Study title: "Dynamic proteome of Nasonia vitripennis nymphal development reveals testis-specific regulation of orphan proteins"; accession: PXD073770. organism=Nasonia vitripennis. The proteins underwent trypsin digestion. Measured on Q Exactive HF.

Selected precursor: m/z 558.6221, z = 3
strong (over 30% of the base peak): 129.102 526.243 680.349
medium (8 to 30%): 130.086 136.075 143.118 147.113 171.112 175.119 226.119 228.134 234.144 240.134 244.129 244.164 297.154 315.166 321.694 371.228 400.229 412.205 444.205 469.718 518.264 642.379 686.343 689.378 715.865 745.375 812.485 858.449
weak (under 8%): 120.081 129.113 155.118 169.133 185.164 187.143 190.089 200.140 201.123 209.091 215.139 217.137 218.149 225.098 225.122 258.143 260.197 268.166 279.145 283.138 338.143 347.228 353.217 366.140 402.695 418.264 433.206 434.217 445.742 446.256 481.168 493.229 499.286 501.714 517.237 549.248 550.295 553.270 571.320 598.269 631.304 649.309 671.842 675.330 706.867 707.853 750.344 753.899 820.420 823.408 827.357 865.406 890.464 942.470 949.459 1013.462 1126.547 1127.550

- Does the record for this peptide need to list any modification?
  Affirmative: carbamidomethylation on C9.

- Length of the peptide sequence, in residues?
  Length: 15 residues.

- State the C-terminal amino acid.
  Lysine, symbol K.

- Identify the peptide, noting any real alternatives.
  DKAPGQKEC(cam)EIAISK (99%)

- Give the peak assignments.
  y1-H2O 129.102, y1-NH3 130.086, y1 147.113, y4-NH3 2+ 201.123, b2-H2O 226.119, y2 234.144, b2 244.129, internal-PGQ 283.138, b3-H2O 297.154, b3 315.166, y6-H2O 2+ 321.694, y3 347.228, y4 418.264, y6-H2O 642.379, y12-NH3 2+ 671.842, y12 2+ 680.349, y13-H2O 2+ 706.867, y13 2+ 715.865, y7 820.420, y8 949.459

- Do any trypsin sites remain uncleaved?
  Missed cleavages: 2; C-terminal to K2 and K7.

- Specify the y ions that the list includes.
  y1, y2, y3, y4, y7, y8, y12 and y13.